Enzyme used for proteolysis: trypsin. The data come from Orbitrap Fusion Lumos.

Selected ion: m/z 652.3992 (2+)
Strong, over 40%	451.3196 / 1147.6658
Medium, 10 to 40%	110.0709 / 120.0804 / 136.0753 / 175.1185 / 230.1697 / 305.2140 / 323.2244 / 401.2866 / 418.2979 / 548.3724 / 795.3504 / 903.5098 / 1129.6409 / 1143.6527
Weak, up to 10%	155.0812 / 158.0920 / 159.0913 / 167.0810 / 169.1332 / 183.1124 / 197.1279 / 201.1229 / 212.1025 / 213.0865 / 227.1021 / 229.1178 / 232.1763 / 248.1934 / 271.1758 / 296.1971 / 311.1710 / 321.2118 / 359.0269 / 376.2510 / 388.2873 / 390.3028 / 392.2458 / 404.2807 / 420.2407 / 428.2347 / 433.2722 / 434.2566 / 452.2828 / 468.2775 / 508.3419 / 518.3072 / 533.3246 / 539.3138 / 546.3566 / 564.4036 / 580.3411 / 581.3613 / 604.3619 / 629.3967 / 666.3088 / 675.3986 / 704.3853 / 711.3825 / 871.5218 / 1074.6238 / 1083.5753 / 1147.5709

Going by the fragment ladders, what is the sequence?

Precursor m/z 652.3992 at 2+ works out to 1302.784 Da neutral mass.

Beginning at water plus a proton (19.018), read the y ions from the C-terminus:
y1 175.1185: +156.1007 = R
y3 401.2866: +226.1681 = a mass that would fit L/I + L/I
y5 629.3967: +228.1101 = a gap that may be D + L/I, or E + V, or M + P (this step gives no order)
y7 871.5218: +242.1251 = a gap that may be E + L/I (this step gives no order)
End of the y ladder to MH+: 432.27 = Q with the terminal +304.21

b series, N-terminal end first, starting from the mass of a proton (1.007):
b1 433.2722: +432.2649 = Q with the terminal +304.21
b2 546.3566: +113.0844 = L/I
b3 675.3986: +129.0420 = E
b5 903.5098: +228.1112 = a gap that may be D + L/I, or E + V, or M + P (this step gives no order)
Subtracting water and the last b ion from MH+: 382.27 = a gap, left open

Together the steps give [TMTpro]-QLE[228.1112][226.1681]R, with each open stretch written as its mass. L is written for L/I.

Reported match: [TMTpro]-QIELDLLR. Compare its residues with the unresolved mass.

- LD: calculated 228.111, observed 228.1112
- LL: calculated 226.168, observed 226.1681
Peptide mass: 1302.783 Da (calculated).

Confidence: high
Peak labels: y1-NH3 158.0920, y1 175.1185, y2-NH3 271.1758, cleaved tag 305.2140, y3 401.2866, b1 433.2722, b2 546.3566, y5 629.3967, b3 675.3986, y7 871.5218, b5 903.5098